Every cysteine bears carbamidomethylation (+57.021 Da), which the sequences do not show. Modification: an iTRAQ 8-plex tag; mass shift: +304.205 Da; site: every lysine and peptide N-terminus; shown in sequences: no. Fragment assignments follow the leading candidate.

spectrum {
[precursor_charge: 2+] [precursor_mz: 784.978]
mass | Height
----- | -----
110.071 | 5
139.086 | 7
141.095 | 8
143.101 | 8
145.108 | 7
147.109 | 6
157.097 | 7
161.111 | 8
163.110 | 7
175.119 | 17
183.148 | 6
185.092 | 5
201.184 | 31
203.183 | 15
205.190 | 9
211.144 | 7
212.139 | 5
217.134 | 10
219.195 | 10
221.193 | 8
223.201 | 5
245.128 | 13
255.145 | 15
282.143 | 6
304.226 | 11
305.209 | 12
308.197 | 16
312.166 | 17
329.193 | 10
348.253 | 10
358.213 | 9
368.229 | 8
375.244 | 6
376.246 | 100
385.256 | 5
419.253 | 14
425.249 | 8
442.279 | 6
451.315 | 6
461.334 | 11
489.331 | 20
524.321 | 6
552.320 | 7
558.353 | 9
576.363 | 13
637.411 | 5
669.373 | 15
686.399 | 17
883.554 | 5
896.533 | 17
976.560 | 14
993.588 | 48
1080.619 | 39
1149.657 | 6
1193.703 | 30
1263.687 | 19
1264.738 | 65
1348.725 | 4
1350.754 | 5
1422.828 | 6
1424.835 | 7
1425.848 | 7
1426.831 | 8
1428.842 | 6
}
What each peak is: 175.119 (y1), 329.193 (y3), 442.279 (y4), 686.399 (y6), 896.533 (y8), 993.588 (y9), 1080.619 (y10), 1193.703 (y11), 376.246 (b1), 489.331 (b2), 576.363 (b3), 883.554 (b6), 255.145 (y2-NH3), 312.166 (y3-NH3), 425.249 (y4-NH3), 669.373 (y6-NH3), 976.560 (y9-NH3), 558.353 (b3-H2O), 348.253 (a1), 461.334 (a2), 157.097 (int(SP-CO)), 183.148 (int(PL-CO)), 185.092 (int(SP)), 211.144 (int(PL)), 217.134 (int(PF-CO)), 245.128 (int(PF)), 282.143 (int(SPP)), 308.197 (int(PPL)), 358.213 (int(LPF)), 552.320 (int(PPLPF))
Likeliest peptide: AISPPLPFLGPR (very strong, 99%)
Molecular formula: C68[13C]7H121N18[15N]O17 | Monoisotopic mass: 1567.9393 Da | Explained intensity: 59% | Cleavages seen: 8 of 11 | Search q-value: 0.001 | Protein: DUF1995 domain-containing protein (PHATRDRAFT_45117, B7FWI5) | Residues: 118-129 | Taxon: Phaeodactylum tricornutum | Precursor neutral mass: 1567.941 Da

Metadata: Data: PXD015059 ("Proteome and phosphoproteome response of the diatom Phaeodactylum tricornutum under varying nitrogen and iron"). The origin of the sample is Phaeodactylum tricornutum. Sample details: material: cells. Peptides were generated by digestion with trypsin. Instrument for these spectra: LTQ Orbitrap Velos.